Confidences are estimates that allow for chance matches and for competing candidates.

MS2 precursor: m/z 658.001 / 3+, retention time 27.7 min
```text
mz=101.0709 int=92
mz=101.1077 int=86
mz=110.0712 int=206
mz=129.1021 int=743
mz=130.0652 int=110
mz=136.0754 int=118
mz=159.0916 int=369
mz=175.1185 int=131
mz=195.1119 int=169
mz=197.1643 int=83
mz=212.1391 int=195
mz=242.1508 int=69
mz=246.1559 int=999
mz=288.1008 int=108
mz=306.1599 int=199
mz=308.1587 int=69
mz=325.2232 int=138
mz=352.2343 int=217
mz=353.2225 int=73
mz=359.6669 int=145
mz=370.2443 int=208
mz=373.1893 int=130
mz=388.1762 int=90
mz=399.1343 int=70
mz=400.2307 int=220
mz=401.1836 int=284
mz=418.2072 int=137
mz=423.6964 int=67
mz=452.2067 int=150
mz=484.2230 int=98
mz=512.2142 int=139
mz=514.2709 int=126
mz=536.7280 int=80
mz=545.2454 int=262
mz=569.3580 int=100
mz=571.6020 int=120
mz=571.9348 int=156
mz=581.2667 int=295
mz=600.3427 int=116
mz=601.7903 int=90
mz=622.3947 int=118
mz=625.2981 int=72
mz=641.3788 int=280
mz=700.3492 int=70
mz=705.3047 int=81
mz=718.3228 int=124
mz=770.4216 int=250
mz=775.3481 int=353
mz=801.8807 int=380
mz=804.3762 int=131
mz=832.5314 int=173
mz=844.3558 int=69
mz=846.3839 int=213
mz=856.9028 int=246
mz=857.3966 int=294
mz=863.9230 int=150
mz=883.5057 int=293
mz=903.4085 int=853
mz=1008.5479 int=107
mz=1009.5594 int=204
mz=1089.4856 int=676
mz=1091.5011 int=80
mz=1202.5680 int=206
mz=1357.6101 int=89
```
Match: KIQPSCIIWGAGHYGDAR, 99%
Mods: none | Molecular formula: C88H134N26O24S | Cleavages seen: 11 of 17 | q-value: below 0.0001 | Source protein: alpha-L-fucosidase (Amuc_0392, B2UNB9) | Protein positions: 238-255 | Precursor neutral mass: 1970.981 Da
Explained peaks:
y1: 175.12
y2: 246.16
y4: 418.21
y5: 581.27
y6: 718.32
y6++: 359.67
y7: 775.35
y7++: 388.18
y8: 846.38
y8++: 423.70
y9: 903.41
y9++: 452.21
y10: 1089.49
y10++: 545.25
y11: 1202.57
y11++: 601.79
y15++: 801.88
b3: 370.24
b7: 770.42
b8: 883.51
b16++: 863.92
y10-NH3++: 536.73
y16-H2O++: 856.90
y16-NH3++: 857.40
b3-H2O: 352.23
a1: 101.11
int. IQ: 242.15
int. PSC: 288.10
int. PSCI: 401.18
int. PSCII: 514.27
int. PSCIIW: 700.35
immonium Q: 101.07
immonium H: 110.07
immonium Y: 136.08
immonium W: 159.09
Probably co-isolated: KMQEMGVVQEDKQYTPLFSKLK/4 at m/z 657.60, with y5 622.39, b6 705.30, b7 804.38, y7 832.53

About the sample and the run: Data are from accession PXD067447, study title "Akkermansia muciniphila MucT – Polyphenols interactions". Sample species: Akkermansia muciniphila ATCC BAA-835. Conditions of this sample: strain: MucT (ATCC BAA-835); material: cells; medium: basal medium; treatment: vehicle control; time: 21 h. Digested with trypsin. Fragmentation by HCD; spectra measured on Orbitrap Exploris 480.